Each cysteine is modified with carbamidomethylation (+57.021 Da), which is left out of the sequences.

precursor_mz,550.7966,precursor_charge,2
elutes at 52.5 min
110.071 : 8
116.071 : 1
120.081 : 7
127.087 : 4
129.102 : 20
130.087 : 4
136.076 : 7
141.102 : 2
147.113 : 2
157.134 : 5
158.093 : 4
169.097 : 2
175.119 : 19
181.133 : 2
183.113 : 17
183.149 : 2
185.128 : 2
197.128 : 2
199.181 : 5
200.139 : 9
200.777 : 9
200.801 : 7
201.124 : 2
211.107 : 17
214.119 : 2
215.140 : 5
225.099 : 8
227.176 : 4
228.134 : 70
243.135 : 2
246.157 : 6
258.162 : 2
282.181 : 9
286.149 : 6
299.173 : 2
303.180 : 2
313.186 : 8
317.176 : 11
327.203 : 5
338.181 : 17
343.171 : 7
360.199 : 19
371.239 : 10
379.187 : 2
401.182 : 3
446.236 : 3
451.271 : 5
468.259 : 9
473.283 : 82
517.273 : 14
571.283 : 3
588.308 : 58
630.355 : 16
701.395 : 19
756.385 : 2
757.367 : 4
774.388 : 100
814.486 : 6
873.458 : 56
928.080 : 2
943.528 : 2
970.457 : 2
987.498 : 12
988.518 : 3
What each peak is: y1 +R at 175.119, y2 +A at 246.157, y3 +G at 303.180, y4 +G at 360.199, y5 +I at 473.283, y6 +D at 588.308, y7 +W at 774.388, y8 +V at 873.458, y9 +N at 987.498, b2 +LN at 228.134, b3 +V at 327.203, y1-NH3 at 158.093, y3-NH3 at 286.149, y4-NH3 at 343.171, y6-NH3 at 571.283, y7-H2O at 756.385, y7-NH3 at 757.367, y7-NH3++ at 379.187, b2-NH3 at 211.107, a2 at 200.139, NV internal at 214.119, IGGA internal at 299.173, VWD internal at 401.182
Assignment: LNVWDIGGAR, 99%
Monoisotopic mass: 1099.5774 Da
Explained intensity: 65%
Backbone bonds with an ion: 9 of 9
Species: Apis mellifera
Probably mixed in: GVELALAAEAR [z=2] - y4 at 446.236, y5 at 517.273, y6 at 630.355, y7 at 701.395

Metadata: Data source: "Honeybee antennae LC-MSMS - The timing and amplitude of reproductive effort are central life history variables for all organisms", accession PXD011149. This one is from Apis mellifera. The digestion used trypsin. The instrument used was Q Exactive.